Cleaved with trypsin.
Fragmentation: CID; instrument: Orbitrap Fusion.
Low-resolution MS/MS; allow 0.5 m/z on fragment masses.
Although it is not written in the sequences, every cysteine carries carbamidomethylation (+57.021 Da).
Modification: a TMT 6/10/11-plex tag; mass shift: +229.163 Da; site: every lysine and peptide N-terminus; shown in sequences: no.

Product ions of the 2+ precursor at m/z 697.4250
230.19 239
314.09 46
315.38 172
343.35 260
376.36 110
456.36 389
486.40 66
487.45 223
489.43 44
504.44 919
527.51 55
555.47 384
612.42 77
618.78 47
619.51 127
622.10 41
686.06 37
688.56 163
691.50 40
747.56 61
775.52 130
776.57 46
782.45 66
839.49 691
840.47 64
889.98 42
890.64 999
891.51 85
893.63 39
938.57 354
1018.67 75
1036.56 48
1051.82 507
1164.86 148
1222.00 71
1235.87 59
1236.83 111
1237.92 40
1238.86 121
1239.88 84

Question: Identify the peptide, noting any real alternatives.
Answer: {"ILVGYDQK": 0.99}

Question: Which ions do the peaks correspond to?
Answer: b6 890.64 | y2 504.44 | y5 839.49 | y7 1051.82 | b2 456.36 | b3 555.47 | y6 938.57 | b1 343.35 | y2-NH3 487.45 | a1 315.38 | precursor-H2O²⁺ 688.56 | b5 775.52 | y3 619.51 | y1 376.36 | b6 iso1 891.51 | b4 612.42 | b7 1018.67 | y2-H2O 486.40 | y4 782.45 | y5 iso1 840.47 | a5 747.56 | a3 527.51 | b5 iso1 776.57

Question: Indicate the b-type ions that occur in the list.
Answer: b1, b2, b3, b4, b5, b6 and b7.

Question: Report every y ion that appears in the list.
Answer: y1, y2, y3, y4, y5, y6 and y7.

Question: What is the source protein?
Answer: Carbonic anhydrase 4 (Ca4, Q64444), residues 70 to 77; it is shared, with other genes numbering 1.

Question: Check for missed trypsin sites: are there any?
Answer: No site was missed.